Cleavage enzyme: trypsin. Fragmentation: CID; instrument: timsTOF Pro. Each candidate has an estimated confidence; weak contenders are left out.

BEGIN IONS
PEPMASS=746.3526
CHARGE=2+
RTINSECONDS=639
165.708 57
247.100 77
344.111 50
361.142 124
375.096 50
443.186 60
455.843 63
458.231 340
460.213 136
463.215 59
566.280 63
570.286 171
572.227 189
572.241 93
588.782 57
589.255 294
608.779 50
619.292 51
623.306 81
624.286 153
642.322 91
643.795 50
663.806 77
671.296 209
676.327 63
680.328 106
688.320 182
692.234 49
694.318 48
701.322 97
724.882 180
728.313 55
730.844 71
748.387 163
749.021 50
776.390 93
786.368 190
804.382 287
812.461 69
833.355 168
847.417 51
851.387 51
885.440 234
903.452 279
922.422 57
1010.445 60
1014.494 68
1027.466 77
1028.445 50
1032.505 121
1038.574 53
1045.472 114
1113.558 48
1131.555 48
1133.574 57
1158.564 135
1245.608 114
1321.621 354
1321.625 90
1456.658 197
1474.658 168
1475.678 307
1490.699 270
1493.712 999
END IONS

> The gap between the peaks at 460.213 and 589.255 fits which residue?
A residue mass of 129.043, that of glutamate (E), matches the observed gap of 129.042.

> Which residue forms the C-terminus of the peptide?
That is asparagine (N).

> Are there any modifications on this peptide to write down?
No, none to report.

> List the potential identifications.
QGPTSVAYVEVNNN
P(correct): 99%
Not ruled out: -

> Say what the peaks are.
* 247.100 = y2+
* 361.142 = y3+
* 460.213 = y4+
* 589.255 = y5+
* 688.320 = y6+
* 851.387 = y7+
* 922.422 = y8+
* 570.286 = b6+
* 804.382 = b8+
* 903.452 = b9+
* 1032.505 = b10+
* 1131.555 = b11+
* 1245.608 = b12+
* 443.186 = y4-NH3+
* 572.227 = y5-NH3+
* 671.296 = y6-NH3+
* 623.306 = b7-H2O+
* 624.286 = b7-NH3+
* 786.368 = b8-H2O+
* 885.440 = b9-H2O+
* 1014.494 = b10-H2O+
* 1113.558 = b11-H2O+
* 776.390 = a8+
* 463.215 = int. AYVE

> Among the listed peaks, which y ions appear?
y2, y3, y4, y5, y6, y7 and y8.

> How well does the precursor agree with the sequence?
The calculated m/z comes out at 746.3573, for an error of -6.4 ppm.

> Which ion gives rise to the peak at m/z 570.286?
That peak, m/z 570.286, is b6+: the first 6 residues (QGPTSV), charge 1+.

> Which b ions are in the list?
b6, b8, b9, b10, b11 and b12.